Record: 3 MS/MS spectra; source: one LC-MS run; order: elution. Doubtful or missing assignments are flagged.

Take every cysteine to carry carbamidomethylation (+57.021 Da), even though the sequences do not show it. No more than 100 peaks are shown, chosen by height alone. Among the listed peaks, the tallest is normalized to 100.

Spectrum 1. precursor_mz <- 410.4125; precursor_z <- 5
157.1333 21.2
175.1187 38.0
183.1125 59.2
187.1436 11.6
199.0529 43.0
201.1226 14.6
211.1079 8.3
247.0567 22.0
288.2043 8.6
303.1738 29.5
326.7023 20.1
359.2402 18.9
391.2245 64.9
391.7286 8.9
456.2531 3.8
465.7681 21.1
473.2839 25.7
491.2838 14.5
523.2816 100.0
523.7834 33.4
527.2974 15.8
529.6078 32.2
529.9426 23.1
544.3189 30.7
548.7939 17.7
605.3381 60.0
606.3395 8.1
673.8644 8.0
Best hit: EVGSAQEHLDSIEAHLRR selected as M+1
Match probability: 90%
Monoisotopic mass: 2046.0243 Da | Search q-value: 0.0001 | Order not fixed by the main ion series: E1-E7, S11-I12, A14-R17
Marked peaks:
- y1+, 175.1187
- y5++, 326.7023
- y6++, 391.2245
- y8++, 491.2838
- y9++, 548.7939
- y10++, 605.3381
- y11++, 673.8644
- b2-H2O+, 211.1079
- a2+, 201.1226
- y6++ isotope, 391.7286

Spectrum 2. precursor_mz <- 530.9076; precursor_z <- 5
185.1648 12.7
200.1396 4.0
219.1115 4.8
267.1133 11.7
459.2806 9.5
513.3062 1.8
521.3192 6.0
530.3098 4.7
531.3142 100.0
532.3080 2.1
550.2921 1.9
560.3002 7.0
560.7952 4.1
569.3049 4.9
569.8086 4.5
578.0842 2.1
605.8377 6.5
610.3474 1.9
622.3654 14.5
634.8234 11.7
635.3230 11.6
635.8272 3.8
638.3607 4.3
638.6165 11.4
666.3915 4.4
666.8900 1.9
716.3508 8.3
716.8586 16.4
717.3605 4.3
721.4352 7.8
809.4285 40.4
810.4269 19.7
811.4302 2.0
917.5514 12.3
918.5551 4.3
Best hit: VIEHAVADLEKITGQKPVVTFARK selected as M+1
Match probability: 90%
Monoisotopic mass: 2648.5014 Da | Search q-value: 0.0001 | Order not fixed by the main ion series: V1-A5, V6-I12, T13-K16, P17-V18, F21-K24
Marked peaks:
- y4+, 521.3192
- y5+, 622.3654
- y6+, 721.4352
- y8+, 917.5514
- y8++, 459.2806
- y12++, 666.3915
- b5+, 550.2921
- a2+, 185.1648
- y12++ isotope, 666.8900
- y8+ isotope, 918.5551

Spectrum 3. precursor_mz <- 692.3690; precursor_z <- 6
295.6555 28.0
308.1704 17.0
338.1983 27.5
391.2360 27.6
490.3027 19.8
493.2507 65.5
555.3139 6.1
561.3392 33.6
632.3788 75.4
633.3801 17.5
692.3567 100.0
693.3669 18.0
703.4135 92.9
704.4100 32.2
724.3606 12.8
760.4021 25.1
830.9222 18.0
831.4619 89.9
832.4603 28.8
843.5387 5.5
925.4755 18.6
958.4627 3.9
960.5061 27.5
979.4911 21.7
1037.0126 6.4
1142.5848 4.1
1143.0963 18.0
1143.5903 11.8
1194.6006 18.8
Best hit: VAHAGGPLGAYSEVHTLPEANLVKLP[Oxidation]DSISFEQAAAVMLK selected as M+2
Match probability: 75%
Other possibilities: VAHAGGPLGAYSEVHTLP[Oxidation]EANLVKLPDSISFEQAAAVMLK selected as M+2 (10%)
Marked peaks (first sequence):
- y3+, 391.2360
- y4+, 490.3027
- y5+, 561.3392
- y6+, 632.3788
- y7+, 703.4135
- y8+, 831.4619
- y9+, 960.5061
- y11+, 1194.6006
- b3+, 308.1704
- b6+, 493.2507
- b7++, 295.6555
- b9+, 760.4021
- b17++, 830.9222
- b20++, 979.4911
- b23++, 1142.5848
- y6+ isotope, 633.3801
- y8+ isotope, 832.4603
- b23++ isotope, 1143.0963
- b23++ 2nd isotope, 1143.5903

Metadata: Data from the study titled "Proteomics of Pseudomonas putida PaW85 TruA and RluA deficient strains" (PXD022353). The sample analysed here came from Pseudomonas putida KT2440. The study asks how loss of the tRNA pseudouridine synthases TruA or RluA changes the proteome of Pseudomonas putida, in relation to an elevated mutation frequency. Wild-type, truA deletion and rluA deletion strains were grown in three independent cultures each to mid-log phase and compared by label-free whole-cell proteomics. Proteins were digested with trypsin. Tandem mass spectra were obtained on LTQ Orbitrap XL.